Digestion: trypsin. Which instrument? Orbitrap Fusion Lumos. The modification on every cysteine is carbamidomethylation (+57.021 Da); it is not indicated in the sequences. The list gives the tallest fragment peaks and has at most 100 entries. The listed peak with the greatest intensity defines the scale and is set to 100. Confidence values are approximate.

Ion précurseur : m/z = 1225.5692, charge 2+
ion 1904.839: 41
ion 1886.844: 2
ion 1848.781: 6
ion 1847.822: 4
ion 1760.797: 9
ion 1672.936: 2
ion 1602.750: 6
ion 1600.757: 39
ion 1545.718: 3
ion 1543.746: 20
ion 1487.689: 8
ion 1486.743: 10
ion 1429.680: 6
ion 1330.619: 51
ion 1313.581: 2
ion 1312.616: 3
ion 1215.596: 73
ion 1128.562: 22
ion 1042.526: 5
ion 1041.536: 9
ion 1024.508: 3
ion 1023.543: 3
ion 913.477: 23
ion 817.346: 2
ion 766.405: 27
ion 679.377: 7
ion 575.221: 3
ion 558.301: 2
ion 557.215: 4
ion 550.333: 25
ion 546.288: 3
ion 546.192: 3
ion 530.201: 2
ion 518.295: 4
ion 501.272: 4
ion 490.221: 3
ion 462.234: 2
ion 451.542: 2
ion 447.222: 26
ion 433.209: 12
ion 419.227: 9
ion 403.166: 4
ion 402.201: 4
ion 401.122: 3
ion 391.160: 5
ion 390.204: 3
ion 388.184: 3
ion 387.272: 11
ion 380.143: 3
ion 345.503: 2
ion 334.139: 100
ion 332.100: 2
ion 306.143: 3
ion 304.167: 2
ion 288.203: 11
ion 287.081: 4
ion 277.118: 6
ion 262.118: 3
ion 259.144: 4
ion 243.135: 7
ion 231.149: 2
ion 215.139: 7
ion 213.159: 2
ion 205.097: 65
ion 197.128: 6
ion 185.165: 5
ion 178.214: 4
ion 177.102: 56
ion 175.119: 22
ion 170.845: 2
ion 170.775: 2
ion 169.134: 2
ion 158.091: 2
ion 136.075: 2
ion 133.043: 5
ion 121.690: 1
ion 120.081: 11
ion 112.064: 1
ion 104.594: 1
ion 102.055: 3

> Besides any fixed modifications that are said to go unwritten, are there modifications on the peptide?
No reportable modification.

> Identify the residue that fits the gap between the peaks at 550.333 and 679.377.
Peak-to-peak difference 129.044; matches glutamate (E), residue mass 129.043.

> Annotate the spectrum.
y1 +R (175.12), y2 +L (288.20), y3 +V (387.27), y4 +Y (550.33), y5 +E (679.38), y6 +S (766.41), y7 +F (913.48), y8 +Q (1041.54), y9 +S (1128.56), y10 +S (1215.60), y11 +D (1330.62), y12 +V (1429.68), y14 +GG (1543.75), y15 +G (1600.76), y16 +C (1760.80), y17 +S (1847.82), y18 +G (1904.84), b2 +GF (205.10), b3 +E (334.14), b4 +I (447.22), b5 +V (546.29), y1-NH3 (158.09), y8-NH3 (1024.51), y11-H2O (1312.62), y18-H2O (1886.84), a2 (177.10), a3 (306.14), a4 (419.23), a5 (518.30), int. IV-CO (185.17), int. IV (213.16), int. EI-CO (215.14), int. EI (243.14), int. FE (277.12), int. CGGG (332.10), int. SEY (380.14), int. FEI (390.20), E immonium (102.06), F immonium (120.08), C(cam) immonium (133.04), Y immonium (136.08)

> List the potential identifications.
GFEIVGSCGGGVDSSQFSEYVLR
Reliability: 0.99

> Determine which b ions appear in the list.
b2, b3, b4 and b5.

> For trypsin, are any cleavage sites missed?
No site was missed.

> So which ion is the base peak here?
The ion b3 accounts for m/z 334.139: the first 3 residues (GFE), charge 1+.